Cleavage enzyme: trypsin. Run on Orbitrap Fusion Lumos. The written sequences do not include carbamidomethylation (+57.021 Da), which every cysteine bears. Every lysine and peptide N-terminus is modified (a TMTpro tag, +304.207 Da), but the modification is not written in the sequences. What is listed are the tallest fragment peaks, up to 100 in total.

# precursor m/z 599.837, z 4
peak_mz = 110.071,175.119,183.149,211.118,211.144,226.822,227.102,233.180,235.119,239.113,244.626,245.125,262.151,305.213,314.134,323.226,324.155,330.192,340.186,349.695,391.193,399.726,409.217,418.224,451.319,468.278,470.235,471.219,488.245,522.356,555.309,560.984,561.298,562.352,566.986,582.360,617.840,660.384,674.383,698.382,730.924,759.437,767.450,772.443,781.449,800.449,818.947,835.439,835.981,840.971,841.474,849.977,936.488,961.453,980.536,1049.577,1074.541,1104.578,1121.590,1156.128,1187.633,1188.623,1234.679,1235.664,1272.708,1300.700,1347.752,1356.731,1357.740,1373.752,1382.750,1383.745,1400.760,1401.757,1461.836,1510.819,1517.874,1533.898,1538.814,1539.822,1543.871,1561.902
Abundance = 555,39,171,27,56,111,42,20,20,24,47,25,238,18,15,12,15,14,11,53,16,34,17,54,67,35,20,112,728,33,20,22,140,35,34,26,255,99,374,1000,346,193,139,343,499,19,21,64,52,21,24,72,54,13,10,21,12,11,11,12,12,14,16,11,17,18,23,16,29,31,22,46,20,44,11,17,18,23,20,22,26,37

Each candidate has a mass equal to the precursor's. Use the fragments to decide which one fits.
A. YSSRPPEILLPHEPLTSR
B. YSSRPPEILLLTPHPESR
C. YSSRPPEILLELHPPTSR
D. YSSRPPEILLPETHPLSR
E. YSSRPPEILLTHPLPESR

Select E (YSSRPPEILLTHPLPESR).

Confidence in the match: 0.99
Peak annotations:
698.382	y6
488.245	y4
110.071	Imm-H
781.449	b11++
674.383	b9++
730.924	b10++
772.443	b11-H2O++
617.840	b8++
262.151	y2
183.149	internal PL-CO
561.298	b7++
471.219	y4-NH3
849.977	b12++
835.439	y7
211.144	internal PL
936.488	y8
418.224	y7++
349.695	y6++
244.626	y4++
227.102	internal PE
175.119	y1
1561.902	b11
468.278	b1
399.726	b4++
566.986	b12+++
211.118	internal TH-CO
1543.871	b11-H2O
245.125	y2-NH3
841.474	b12-H2O++ iso1
239.113	internal TH
1347.752	b9
1533.898	a11
1049.577	y9
840.971	b12-H2O++
555.309	b2
470.235	y4-H2O
235.119	internal HP
305.213	whole tag
409.217	y7-H2O++
1234.679	b8
391.193	y3
314.134	internal PES
324.155	internal PPE
340.186	internal PEI
1121.590	b7